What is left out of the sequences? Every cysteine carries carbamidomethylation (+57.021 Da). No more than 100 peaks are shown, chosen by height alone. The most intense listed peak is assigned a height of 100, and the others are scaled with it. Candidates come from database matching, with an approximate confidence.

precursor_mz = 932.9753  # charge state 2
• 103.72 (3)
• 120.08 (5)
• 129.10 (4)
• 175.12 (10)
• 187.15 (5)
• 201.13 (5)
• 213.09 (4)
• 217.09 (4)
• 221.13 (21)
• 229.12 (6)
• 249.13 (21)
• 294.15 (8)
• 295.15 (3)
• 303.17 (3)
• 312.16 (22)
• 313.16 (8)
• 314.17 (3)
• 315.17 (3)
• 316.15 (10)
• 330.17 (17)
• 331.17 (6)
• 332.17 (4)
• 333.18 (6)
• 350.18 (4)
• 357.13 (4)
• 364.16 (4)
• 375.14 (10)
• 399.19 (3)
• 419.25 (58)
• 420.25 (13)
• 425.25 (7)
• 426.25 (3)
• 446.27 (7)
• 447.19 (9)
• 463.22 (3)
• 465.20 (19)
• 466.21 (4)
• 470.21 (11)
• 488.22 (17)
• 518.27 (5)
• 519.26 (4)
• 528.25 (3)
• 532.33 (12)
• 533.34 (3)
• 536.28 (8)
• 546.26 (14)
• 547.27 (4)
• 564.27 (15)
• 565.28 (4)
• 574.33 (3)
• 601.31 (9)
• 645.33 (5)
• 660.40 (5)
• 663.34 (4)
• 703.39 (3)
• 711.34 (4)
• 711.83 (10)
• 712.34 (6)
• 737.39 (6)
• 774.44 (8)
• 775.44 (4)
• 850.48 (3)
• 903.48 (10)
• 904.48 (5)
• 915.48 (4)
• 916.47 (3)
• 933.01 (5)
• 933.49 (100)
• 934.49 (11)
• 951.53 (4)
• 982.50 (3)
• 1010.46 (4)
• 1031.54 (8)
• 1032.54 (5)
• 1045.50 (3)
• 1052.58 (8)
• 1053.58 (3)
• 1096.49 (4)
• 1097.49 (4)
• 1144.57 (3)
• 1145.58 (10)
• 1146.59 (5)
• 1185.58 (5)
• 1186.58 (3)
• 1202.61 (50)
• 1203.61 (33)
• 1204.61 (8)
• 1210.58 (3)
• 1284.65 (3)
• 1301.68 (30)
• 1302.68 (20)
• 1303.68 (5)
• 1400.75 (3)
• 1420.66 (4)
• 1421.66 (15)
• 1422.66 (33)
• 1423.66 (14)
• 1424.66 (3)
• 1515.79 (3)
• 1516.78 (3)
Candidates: {"TFTDVVGNQENQLPFR": "firm, 99%"}
Molecular formula: C82H125N23O27
Theoretical neutral mass: 1863.9115 Da
Precursor error: +13.1 ppm
Explained intensity: 51%
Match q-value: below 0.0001
Species: Carnobacterium divergens
Precursor neutral mass: 1863.936 Da
Order taken from the database: T1-F2, P14-F15
Peaks accounted for: 175.12 y1, 419.25 y3, 532.33 y4, 660.40 y5, 774.44 y6, 903.48 y7, 1031.54 y8, 1145.58 y9, 1202.61 y10, 1301.68 y11, 1400.75 y12, 1515.79 y13, 249.13 b2, 350.18 b3, 465.20 b4, 564.27 b5, 663.34 b6, 1185.58 y10-NH3, 1284.65 y11-NH3, 447.19 b4-H2O, 546.26 b5-H2O, 645.33 b6-H2O, 221.13 a2, 536.28 a5, 217.09 internal TD, 316.15 internal TDV, 364.16 internal FTD, 463.22 internal FTDV, 120.08 imm F, 420.25 y3 isotope, 466.21 b4 isotope, 533.34 y4 isotope, 547.27 b5-H2O isotope, 565.28 b5 isotope, 775.44 y6 isotope, 904.48 y7 isotope, 1032.54 y8 isotope, 1146.59 y9 isotope, 1186.58 y10-NH3 isotope, 1203.61 y10 isotope, 1204.61 y10 2nd isotope, 1302.68 y11 isotope, 1303.68 y11 2nd isotope, 1516.78 y13 isotope

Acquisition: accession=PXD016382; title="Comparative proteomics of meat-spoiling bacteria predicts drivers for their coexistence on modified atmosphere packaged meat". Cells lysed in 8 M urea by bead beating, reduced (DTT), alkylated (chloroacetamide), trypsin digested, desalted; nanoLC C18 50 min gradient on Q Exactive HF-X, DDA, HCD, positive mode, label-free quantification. Recorded for this sample: material: bacterial cells; medium: meat simulation medium; time: exponential growth phase. Proteins were subjected to digestion with trypsin. Mass spectrometer Q Exactive HF-X, fragmentation HCD.